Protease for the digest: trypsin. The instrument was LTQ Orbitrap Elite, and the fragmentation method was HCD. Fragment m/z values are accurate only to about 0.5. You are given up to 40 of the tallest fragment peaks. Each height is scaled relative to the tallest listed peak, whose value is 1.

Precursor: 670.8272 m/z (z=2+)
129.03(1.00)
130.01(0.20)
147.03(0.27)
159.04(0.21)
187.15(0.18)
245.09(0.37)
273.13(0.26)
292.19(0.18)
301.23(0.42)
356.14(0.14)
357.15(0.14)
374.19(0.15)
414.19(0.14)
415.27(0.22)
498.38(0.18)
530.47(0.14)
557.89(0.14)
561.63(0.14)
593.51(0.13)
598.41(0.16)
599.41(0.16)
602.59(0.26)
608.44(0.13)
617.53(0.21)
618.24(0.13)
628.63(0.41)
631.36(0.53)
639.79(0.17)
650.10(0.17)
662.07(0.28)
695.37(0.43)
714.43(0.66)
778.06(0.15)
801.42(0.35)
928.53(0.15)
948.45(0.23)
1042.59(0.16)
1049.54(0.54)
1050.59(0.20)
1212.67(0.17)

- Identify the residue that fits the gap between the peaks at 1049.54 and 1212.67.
  The distance between the peaks is 163.13, which fits the residue mass of tyrosine (Y), 163.06.

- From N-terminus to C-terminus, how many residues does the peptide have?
  The peptide has 12 residues.

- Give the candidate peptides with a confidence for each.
  KYTFSPSDNPGK - 99%

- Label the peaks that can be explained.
  y1-H2O at 129.03; y7 at 714.43; y10 at 1049.54; y3 at 301.23; y8 at 801.42; precursor-H2O(2+) at 662.07; y1 at 147.03; y9 at 948.45; y4 at 415.27; y10 isotope at 1050.59; y2-NH3 at 187.15; b2 at 292.19; y11 at 1212.67; y5 at 530.47

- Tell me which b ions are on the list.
  b2.

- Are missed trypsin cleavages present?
  Yes, 1; the enzyme did not cut after K1.

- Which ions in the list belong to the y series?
  y1, y3, y4, y5, y7, y8, y9, y10 and y11.

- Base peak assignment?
  The ion at m/z 129.03 is y1-H2O, corresponding to the last residue (K), charge 1+ after loss of water.